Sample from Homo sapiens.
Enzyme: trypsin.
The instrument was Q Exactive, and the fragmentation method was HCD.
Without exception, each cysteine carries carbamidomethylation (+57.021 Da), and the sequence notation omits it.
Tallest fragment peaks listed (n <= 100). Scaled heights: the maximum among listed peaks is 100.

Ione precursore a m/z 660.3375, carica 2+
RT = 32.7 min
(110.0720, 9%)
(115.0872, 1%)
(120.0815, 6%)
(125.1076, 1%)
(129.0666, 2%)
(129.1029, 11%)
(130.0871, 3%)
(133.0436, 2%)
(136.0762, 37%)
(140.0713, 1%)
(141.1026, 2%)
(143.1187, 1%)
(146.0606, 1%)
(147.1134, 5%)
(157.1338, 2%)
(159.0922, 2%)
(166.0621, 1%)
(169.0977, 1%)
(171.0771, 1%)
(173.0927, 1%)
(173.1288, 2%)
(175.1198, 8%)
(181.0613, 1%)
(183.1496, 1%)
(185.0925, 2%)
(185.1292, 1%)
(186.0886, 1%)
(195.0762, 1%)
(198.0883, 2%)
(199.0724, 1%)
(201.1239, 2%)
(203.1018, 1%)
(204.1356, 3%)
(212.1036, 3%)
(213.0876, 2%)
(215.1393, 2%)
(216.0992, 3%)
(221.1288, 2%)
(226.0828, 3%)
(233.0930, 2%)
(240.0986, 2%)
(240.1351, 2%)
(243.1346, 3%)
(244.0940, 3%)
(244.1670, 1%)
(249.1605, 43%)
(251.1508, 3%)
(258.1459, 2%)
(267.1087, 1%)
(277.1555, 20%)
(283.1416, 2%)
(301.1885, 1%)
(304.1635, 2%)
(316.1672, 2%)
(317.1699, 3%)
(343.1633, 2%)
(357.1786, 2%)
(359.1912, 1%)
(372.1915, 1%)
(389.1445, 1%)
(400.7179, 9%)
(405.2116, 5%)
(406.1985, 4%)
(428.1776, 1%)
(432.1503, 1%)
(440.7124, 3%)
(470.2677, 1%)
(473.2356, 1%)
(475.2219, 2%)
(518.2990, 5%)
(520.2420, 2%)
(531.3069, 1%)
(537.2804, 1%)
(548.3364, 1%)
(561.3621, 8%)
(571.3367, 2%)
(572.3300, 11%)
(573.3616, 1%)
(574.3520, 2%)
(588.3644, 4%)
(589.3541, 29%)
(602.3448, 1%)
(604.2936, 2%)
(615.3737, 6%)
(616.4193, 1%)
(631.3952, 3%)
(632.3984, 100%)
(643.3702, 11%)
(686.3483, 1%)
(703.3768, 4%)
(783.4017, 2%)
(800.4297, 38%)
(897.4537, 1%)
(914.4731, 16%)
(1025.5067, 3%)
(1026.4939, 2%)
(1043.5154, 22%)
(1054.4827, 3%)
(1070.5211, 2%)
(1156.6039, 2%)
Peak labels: none
Likeliest peptide: unidentified
Observed mass: 1318.660 Da